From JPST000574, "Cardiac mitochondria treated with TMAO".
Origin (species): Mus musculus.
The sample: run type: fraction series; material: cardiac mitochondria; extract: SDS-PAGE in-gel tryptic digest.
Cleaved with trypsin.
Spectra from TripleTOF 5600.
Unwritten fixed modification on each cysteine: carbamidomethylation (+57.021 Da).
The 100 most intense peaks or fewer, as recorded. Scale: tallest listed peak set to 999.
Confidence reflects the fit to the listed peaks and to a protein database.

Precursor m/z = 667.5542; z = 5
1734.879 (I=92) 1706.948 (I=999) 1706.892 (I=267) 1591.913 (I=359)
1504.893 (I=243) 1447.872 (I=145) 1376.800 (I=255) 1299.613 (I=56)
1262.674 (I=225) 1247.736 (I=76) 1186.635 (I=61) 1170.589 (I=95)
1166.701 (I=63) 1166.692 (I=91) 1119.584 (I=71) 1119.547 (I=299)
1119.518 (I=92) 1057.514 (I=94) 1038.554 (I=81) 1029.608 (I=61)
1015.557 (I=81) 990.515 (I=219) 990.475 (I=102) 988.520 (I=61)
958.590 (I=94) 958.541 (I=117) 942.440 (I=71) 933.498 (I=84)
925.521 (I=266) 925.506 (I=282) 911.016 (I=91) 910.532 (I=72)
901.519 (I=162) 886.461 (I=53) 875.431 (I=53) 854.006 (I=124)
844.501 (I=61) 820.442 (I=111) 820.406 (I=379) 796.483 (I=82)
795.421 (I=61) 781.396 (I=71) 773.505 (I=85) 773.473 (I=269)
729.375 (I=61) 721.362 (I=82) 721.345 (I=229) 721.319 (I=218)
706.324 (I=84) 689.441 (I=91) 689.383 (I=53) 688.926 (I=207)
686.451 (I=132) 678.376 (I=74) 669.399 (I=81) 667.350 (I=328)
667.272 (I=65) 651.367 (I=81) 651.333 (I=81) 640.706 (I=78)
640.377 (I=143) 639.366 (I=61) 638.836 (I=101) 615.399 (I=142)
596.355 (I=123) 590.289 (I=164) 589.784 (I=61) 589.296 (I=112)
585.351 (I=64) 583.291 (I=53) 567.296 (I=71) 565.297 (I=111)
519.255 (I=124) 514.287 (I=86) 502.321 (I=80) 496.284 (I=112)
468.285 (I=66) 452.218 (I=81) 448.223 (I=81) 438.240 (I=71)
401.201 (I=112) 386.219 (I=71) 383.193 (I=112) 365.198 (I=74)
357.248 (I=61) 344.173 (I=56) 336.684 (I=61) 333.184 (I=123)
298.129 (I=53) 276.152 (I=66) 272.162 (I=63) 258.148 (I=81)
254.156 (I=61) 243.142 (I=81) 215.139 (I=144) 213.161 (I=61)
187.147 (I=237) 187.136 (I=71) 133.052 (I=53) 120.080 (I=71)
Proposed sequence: IVVHM(ox)AHALKPGEFGLASICNGGGGASALLIEK
Confidence: 0.85
Runners-up: none of these, probability 0.15
Modified residues: oxidation on M5
Calculated monoisotopic mass: 3332.7373 Da
Share of listed intensity explained: 13%
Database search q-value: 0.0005
Protein: Acetyl-CoA acetyltransferase, mitochondrial (Acat1, Q8QZT1)
Residues: 391-423
Precursor neutral mass: 3332.735 Da
Explained peaks: 120.080 imm F, 213.161 b(2), 258.148 y(2)-H2O, 276.152 y(2), 502.321 y(4), 615.399 y(5), 686.451 y(6), 721.362 y(15)-H2O(2+), 773.473 y(7), 820.442 y(25)(3+), 844.501 y(8), 901.519 y(9), 958.541 y(10), 988.520 b(9), 1015.557 y(11), 1186.635 y(13)